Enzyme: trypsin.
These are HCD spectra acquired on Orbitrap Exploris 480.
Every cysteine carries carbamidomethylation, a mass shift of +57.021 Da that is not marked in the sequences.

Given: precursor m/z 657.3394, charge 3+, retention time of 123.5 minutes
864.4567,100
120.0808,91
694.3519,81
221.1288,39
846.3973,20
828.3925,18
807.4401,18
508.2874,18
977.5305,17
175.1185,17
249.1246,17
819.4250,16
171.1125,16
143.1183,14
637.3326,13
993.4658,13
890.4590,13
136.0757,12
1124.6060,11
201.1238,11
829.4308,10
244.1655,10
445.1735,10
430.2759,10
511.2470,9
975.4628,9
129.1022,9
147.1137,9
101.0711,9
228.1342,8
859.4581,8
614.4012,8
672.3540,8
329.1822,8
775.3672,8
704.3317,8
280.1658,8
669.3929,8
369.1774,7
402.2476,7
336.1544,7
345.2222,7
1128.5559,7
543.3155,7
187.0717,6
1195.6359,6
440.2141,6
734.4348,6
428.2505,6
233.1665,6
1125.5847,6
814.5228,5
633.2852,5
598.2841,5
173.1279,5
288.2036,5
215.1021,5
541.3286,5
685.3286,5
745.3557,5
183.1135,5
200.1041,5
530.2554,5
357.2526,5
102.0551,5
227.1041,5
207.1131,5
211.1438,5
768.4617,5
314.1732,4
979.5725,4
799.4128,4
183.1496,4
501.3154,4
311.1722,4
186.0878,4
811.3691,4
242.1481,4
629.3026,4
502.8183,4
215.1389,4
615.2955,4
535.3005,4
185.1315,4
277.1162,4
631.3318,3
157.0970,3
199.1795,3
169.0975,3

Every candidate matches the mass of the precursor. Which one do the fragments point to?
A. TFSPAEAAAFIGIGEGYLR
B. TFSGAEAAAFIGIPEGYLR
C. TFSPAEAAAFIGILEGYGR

TFSPAEAAAFIGIGEGYLR, listed as A. The number of matched b and y ions is 17 for A, 6 for B and 14 for C.

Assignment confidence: 0.99
Fragment assignments:
- immonium E, 102.0551
- immonium F, 120.0808
- immonium Y, 136.0757
- internal-IG-CO, 143.1183
- internal-PA, 169.0975
- internal-IG, 171.1125
- y1, 175.1185
- internal-GE, 187.0717
- a2, 221.1288
- internal-GIG, 228.1342
- b2, 249.1246
- y2, 288.2036
- b3, 336.1544
- internal-PAEA, 369.1774
- internal-PAEAA, 440.2141
- y4, 508.2874
- internal-PAEAAA, 511.2470
- b6, 633.2852
- y5, 637.3326
- y6, 694.3519
- b7, 704.3317
- b8, 775.3672
- y7, 807.4401
- b9-H2O, 828.3925
- b9, 846.3973
- y8, 864.4567
- b10-H2O, 975.4628
- y9, 977.5305
- b10, 993.4658
- y10, 1124.6060
- y11, 1195.6359
Probably mixed in: AQLLTLTGPEMTVLVGGLR/3 at m/z 657.04, with b2 200.1041, y3 345.2222, y4 402.2476, y5 501.3154, y6 614.4012